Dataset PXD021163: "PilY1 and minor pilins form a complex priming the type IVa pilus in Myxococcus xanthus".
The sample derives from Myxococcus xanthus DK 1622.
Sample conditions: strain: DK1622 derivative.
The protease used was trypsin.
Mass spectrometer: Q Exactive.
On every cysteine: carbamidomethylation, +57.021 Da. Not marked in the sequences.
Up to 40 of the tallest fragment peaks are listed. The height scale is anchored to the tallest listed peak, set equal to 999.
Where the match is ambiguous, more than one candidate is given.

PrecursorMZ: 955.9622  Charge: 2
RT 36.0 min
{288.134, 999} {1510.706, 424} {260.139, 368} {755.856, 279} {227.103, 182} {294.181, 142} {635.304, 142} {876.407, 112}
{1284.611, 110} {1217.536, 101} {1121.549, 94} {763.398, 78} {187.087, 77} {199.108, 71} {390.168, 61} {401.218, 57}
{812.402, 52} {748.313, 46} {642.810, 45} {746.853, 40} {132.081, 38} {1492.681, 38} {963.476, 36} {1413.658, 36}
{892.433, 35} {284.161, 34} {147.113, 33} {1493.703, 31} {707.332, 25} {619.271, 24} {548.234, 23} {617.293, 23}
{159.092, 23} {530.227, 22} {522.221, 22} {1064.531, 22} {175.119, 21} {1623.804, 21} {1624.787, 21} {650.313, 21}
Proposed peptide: TWIPEYGTAEKPEDFK
How sure: firm
Elemental formula: C89H127N19O28
Bonds covered: 12 of 15
Protein match: prolyl oligopeptidase (pep, Q1DAS8)
Location: 573-588
Protein's organism: Myxococcus xanthus
Precursor neutral mass: 1909.910 Da
Stretches of unproven order: T1-W2, P12-D14
Peak annotations: 288.134 b2 | 1510.706 y13 | 260.139 a2 | 755.856 y13²⁺ | 227.103 int PE | 294.181 y2 | 635.304 y5 | 1284.611 y11 | 1121.549 y10 | 763.398 y6 | 199.108 int PE-CO | 390.168 int PEY | 401.218 b3 | 812.402 y14²⁺ | 642.810 y11²⁺ | 746.853 y13-H2O²⁺ | 963.476 y8 | 1413.658 y12 | 892.433 y7 | 147.113 y1 | 707.332 y12²⁺ | 619.271 int PEYGTA | 548.234 int PEYGT | 617.293 y5-H2O | 159.092 immonium W | 1064.531 y9 | 1623.804 y14